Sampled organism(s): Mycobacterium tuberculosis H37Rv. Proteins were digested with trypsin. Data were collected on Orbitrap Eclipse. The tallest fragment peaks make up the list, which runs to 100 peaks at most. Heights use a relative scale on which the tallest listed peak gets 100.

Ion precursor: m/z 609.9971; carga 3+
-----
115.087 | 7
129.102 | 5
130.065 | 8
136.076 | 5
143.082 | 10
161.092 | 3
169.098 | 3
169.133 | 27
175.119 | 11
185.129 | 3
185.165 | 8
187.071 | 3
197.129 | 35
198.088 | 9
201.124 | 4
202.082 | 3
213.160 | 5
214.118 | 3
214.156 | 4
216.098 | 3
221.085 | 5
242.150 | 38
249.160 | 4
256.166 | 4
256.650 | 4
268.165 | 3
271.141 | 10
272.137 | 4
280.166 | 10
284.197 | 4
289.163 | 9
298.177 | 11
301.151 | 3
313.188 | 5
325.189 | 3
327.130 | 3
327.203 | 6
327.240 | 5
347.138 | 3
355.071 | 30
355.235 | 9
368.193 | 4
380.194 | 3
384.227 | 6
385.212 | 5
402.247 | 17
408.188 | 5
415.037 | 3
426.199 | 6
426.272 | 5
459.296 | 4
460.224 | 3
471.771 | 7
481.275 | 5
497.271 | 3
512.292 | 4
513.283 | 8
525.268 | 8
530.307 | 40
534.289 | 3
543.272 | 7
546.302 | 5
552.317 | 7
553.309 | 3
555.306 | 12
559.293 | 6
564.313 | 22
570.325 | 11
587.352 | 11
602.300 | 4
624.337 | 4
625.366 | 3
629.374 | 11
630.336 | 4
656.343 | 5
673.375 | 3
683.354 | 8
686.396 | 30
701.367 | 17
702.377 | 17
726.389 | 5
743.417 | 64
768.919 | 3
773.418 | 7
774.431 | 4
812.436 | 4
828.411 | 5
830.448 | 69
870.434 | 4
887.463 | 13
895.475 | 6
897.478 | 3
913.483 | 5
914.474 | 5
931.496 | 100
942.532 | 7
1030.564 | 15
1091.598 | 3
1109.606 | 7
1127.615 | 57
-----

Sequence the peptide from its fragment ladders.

Since the precursor at m/z 609.9971 has charge 3+, its neutral mass is 1826.969 Da.

y series read C-terminus first; origin at water plus a proton (19.018):
y1 175.119: +156.101 = R
y2 289.163: +114.044 = N
y3 402.247: +113.084 = L/I
y4 530.307: +128.060 = Q
y5 629.374: +99.067 = V
y6 686.396: +57.022 = G
y7 743.417: +57.021 = G
y8 830.448: +87.031 = S
y9 931.496: +101.048 = T
y10 1030.564: +99.068 = V
y11 1127.615: +97.051 = P
Going from the last y ion to the whole peptide (MH+): 700.36 = a stretch that the mass alone does not identify

b ladder, starting at 1.007 for a proton, read from the N-terminus:
b2 143.082: +142.075 = tentatively A + A
b3 242.150: +99.068 = V
b4 355.235: +113.085 = L/I
b5 426.272: +71.037 = A
b7 570.325: +144.053 = possibly G + S (order not shown)
b8 701.367: +131.042 = M

What the steps support is [142.075]VLA[144.053]MPVTSGGVQLNR; they leave the rest open. Read L as L or I.

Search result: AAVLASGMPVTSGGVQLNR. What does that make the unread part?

AA accounts for the 142.075 gap (calc. 142.074).
SG accounts for the 144.053 gap (calc. 144.053).
Calculated mass 1826.967 Da; observed 1826.969 Da.

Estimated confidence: 0.99
Peak labels:
mz,ion
115.087,a2
143.082,b2
169.133,internal PV-CO
175.119,y1
185.129,internal LA
185.165,internal VL-CO
197.129,internal PV
198.088,internal ASG-H2O
201.124,internal VT
202.082,internal SGG
213.160,internal VL
214.118,internal GGV
214.156,a3
216.098,internal ASG
242.150,b3
272.137,y2-NH3
280.166,internal PVT-H2O
284.197,internal AVL
289.163,y2
298.177,internal PVT
301.151,internal SGGV
327.240,a4
347.138,internal ASGM
355.235,b4
385.212,internal PVTS
402.247,y3
426.272,b5
512.292,y4-H2O
513.283,y4-NH3
530.307,y4
552.317,b7-H2O
555.306,y11-H2O^2
564.313,y11^2
570.325,b7
629.374,y5
673.375,a8
683.354,b8-H2O
686.396,y6
701.367,b8
726.389,y7-NH3
743.417,y7
812.436,y8-H2O
830.448,y8
913.483,y9-H2O
914.474,y9-NH3
931.496,y9
1030.564,y10
1109.606,y11-H2O
1127.615,y11